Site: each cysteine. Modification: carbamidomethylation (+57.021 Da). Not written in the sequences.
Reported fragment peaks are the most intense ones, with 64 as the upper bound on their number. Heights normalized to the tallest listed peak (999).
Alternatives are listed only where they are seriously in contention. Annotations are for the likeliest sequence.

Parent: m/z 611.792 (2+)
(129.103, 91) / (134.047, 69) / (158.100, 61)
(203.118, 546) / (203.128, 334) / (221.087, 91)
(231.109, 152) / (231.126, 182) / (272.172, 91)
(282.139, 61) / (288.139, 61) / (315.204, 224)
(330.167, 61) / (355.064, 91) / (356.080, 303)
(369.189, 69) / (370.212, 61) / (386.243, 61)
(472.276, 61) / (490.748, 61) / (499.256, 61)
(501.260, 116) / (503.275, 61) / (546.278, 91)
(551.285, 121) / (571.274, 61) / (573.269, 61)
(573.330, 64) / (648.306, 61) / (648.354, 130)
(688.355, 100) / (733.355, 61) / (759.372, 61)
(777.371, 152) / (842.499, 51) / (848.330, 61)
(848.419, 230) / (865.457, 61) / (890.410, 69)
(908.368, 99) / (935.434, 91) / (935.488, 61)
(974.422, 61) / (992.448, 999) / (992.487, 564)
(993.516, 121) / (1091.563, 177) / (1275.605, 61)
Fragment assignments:
| m/z | ion |
|---|---|
| 129.103 | y1-H2O |
| 203.118 | a2 |
| 231.109 | b2 |
| 288.139 | b3 |
| 315.204 | y3 |
| 386.243 | y4 |
| 501.260 | y5 |
| 546.278 | y11²⁺ |
| 648.354 | y6 |
| 759.372 | y7-H2O |
| 777.371 | y7 |
| 848.419 | y8 |
| 908.368 | b9 |
| 935.434 | y9 |
| 974.422 | y10-H2O |
| 992.487 | y10 |
| 1091.563 | y11 |
First choice: MVGSAEFDAPAK (0.99)
Molecular formula: C53H83N13O18S
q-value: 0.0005
Protein: Dyp-type peroxidase family protein (T265_07809, A0A075AAE2)
Organism: Opisthorchis viverrini
Observed mass: 1221.569 Da
Residues whose order the peaks leave open: P10-K12

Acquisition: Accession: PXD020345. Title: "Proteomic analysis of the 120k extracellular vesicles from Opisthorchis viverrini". Derived from Opisthorchis viverrini. Conditions of this sample: material: 120k extracellular vesicles from adult worm excretory/secretory products; medium: RPMI 1640 with 1% glucose; extract: intravesicular cargo proteins (sonication release); fraction: gel slice 3. Digestion: trypsin. Spectrometer: TripleTOF 6600.